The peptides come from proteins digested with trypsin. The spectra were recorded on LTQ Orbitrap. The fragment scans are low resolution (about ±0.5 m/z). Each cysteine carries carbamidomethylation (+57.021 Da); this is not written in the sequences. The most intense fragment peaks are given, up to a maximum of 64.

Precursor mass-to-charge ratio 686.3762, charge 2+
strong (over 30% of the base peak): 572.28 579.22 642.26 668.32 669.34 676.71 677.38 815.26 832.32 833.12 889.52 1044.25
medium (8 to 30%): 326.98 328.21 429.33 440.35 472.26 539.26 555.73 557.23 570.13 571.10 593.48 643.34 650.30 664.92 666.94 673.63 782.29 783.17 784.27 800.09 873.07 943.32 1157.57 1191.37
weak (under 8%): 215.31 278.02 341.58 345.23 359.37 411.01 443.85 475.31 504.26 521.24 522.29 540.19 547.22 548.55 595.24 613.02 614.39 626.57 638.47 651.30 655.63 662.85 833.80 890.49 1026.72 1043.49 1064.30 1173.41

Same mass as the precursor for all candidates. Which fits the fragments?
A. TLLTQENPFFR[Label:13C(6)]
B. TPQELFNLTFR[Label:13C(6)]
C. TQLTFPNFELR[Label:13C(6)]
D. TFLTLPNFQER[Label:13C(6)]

A, TLLTQENPFFR[Label:13C(6)]. The counts of b and y ions that match are 15 for A, 7 for B, 4 for C and 2 for D.

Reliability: 0.99
Explained peaks:
- y3 +FFR[Label:13C(6)], 475.31
- y4 +P, 572.28
- y6 +EN, 815.26
- y7 +Q, 943.32
- y7++, 472.26
- y8 +T, 1044.25
- y9 +L, 1157.57
- y9++, 579.22
- b4, 429.33
- b5 +Q, 557.23
- b7 +EN, 800.09
- b10 +PFF, 1191.37
- b4-H2O, 411.01
- b5-H2O, 539.26
- b6-H2O, 668.32
- b7-H2O, 782.29
- b10-H2O, 1173.41
- y2 or b3, 328.21
- parent-H2O++, 677.38
- b6-H2O isotope, 669.34